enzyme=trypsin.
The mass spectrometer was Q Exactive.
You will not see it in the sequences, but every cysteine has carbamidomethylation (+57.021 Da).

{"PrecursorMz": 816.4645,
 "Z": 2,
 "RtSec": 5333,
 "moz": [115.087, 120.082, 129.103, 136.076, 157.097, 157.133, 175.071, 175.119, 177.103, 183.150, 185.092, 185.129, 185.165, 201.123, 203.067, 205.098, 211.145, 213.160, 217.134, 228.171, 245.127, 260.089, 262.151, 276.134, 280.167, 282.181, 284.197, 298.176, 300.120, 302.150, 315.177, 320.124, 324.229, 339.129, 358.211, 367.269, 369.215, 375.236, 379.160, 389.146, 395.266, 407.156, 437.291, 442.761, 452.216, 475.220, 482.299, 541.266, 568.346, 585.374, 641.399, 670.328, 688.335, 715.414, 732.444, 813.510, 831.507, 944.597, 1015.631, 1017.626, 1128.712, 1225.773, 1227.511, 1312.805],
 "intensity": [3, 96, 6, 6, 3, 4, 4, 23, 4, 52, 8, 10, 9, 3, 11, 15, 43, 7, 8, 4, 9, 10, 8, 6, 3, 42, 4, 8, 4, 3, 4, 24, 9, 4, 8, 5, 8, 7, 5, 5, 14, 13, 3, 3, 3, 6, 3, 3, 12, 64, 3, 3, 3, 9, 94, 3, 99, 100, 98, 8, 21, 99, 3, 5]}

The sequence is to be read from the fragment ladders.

Precursor m/z 816.4645, charge 2+, neutral mass 1630.914 Da.

y series, C-terminal end first, starting from the mass of water plus a proton (19.018):
y1 175.119: +156.101 = R
y2 262.151: +87.032 = S
y3 375.236: +113.085 = L/I
y5 585.374: +210.138 = tentatively L/I + P, order unknown
y6 732.444: +147.070 = F
y7 831.507: +99.063 = V
y8 944.597: +113.090 = L/I
y9 1015.631: +71.034 = A
y10 1128.712: +113.081 = L/I
y11 1225.773: +97.061 = P
y12 1312.805: +87.032 = S
The gap from the last y ion to the whole peptide (MH+) is 319.12, which corresponds to a gap, not read here

Series: b; read from: N-terminus; start: a proton (1.007):
b2 205.098: +204.091 = tentatively F + G, order unknown
b3 320.124: +115.026 = D
b4 407.156: +87.032 = S
b(n) 688.335: +281.179 = a gap, not read here

So far the sequence reads {204.091}DSPLALVF{210.138}LSR, with masses in place of the unread parts. L stands for leucine or isoleucine, which have the same mass.

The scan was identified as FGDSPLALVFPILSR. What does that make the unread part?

204.091 = FG (calculated 204.090)
210.138 = PI (calculated 210.137)
Peptide mass: 1630.908 Da (calculated).

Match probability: 0.99
Ions assigned:
y1 175.119
y2 262.151
y3 375.236
y5 585.374
y6 732.444
y7 831.507
y8 944.597
y9 1015.631
y10 1128.712
y11 1225.773
y12 1312.805
b2 205.098
b3 320.124
b4 407.156
b7 688.335
y2-NH3 245.127
y3-NH3 358.211
y5-NH3 568.346
y6-NH3 715.414
y7-H2O 813.510
b4-H2O 389.146
b7-H2O 670.328
a2 177.103
a4 379.160
int(SP-CO) 157.097
int(LA-CO) 157.133
int(DS-CO) 175.071
int(PL-CO) 183.150
int(SP) 185.092
int(LA) 185.129
int(LV-CO) 185.165
int(LS) 201.123
int(DS) 203.067
int(PL) 211.145
int(LV) 213.160
int(GDS) 260.089
int(SPL-H2O) 280.167
int(PLA) 282.181
int(ALV) 284.197
int(SPL) 298.176
int(DSP) 300.120
int(PIL) 324.229
int(SPLA) 369.215
int(PLAL) 395.266
int(PLALVF) 641.399
Imm-F 120.082